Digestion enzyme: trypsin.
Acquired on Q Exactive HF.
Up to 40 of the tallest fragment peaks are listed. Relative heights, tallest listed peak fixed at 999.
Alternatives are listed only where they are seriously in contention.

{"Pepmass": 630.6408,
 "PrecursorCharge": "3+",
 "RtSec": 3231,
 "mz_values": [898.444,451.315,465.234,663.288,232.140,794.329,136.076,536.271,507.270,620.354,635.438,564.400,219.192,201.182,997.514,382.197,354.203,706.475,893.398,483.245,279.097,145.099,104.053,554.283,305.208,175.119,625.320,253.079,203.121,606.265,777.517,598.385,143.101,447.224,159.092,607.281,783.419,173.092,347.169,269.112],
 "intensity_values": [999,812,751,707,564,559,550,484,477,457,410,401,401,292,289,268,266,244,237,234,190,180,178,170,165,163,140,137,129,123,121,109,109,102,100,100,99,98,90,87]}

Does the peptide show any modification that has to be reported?
Yes. Modification entry: an iTRAQ 8-plex tag on the N-terminus and carbamidomethylation on C10.

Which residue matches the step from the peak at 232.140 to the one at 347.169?
The step is 115.029; aspartate (D) has residue mass 115.027 and matches it.

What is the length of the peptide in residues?
14 amino acid residues.

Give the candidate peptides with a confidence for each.
[iTRAQ8plex]-SDLYDVVMGC[Carbamidomethyl]VDGR
Match probability: 0.99

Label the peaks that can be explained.
175.119 (y1); 232.140 (y2); 347.169 (y3); 606.265 (y5); 663.288 (y6); 794.329 (y7); 893.398 (y8); 507.270 (b2); 620.354 (b3); 783.419 (b4); 898.444 (b5); 997.514 (b6); 279.097 (int YD); 104.053 (imm. M); 136.076 (imm. Y)

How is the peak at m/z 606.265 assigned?
You are looking at y5 at m/z 606.265, which corresponds to the last 5 residues (CVDGR), charge 1+.

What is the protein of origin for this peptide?
Trifunctional purine biosynthetic protein adenosine-3 (C7M84_021572, A0A423U8N9), residues 363 to 376.

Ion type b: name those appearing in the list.
b2, b3, b4, b5 and b6.